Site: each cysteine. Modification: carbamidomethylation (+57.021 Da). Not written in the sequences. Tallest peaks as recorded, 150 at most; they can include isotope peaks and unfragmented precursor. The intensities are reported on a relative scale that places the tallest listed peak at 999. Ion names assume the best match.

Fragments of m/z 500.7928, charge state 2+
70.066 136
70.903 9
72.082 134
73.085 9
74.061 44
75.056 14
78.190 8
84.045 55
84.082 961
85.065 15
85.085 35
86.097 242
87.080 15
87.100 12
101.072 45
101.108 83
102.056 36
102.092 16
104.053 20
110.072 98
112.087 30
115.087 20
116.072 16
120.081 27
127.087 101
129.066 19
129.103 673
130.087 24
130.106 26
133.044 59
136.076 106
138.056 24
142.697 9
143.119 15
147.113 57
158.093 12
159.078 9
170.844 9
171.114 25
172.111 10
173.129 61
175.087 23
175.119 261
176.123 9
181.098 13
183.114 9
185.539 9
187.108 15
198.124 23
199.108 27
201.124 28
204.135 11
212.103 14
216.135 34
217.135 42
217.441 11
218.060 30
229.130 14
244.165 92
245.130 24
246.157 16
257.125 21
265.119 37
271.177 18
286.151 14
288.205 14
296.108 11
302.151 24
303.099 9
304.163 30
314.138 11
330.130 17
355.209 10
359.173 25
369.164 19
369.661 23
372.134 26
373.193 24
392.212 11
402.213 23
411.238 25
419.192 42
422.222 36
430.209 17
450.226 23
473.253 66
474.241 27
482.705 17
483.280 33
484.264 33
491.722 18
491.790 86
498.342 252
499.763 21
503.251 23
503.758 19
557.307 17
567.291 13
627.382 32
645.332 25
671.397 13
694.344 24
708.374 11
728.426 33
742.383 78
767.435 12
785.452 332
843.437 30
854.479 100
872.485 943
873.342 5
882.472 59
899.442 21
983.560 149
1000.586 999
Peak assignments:
* 175.119 = y1
* 288.205 = y2
* 498.342 = y4
* 627.382 = y5
* 728.426 = y6
* 785.452 = y7
* 872.485 = y8
* 216.135 = b2
* 503.251 = b5
* 158.093 = y1-NH3
* 271.177 = y2-NH3
* 767.435 = y7-H2O
* 854.479 = y8-H2O
* 198.124 = b2-H2O
* 199.108 = b2-NH3
* 101.108 = a1
* 491.790 = prec-H2O^2+
* 1000.586 = prec
* 70.066 = imm(P)
* 74.061 = imm(T)
* 84.045 = imm(E-H2O)
* 84.082 = imm(K-NH3)
* 86.097 = imm(L/I)
* 102.056 = imm(E)
* 112.087 = imm(R-NH3)
* 85.085 = imm(K-NH3) 13C
* 87.100 = imm(L/I) 13C
* 176.123 = y1 13C
What it could be:
- KSGTEPLIR, 99%
Modified residues: none
Chemical formula: C43H77N13O14
Calculated mass: 999.5713 Da
Explained intensity: 60%
Backbone bonds with an ion: 7 of 8
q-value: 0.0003
Precursor neutral mass: 999.571 Da

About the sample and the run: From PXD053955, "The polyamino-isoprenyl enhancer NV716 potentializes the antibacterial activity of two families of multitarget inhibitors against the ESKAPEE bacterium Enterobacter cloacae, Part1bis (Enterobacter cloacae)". Sampled organism(s): Enterobacter cloacae. Experimental condition: strain: ATCC 23355; material: cell lysate; extract: streptavidin enrichment of click-labelled proteins. The digesting enzyme was trypsin. The data come from Q Exactive Plus. Where isotope peaks gave a fragment's charge, it was converted to its singly charged m/z.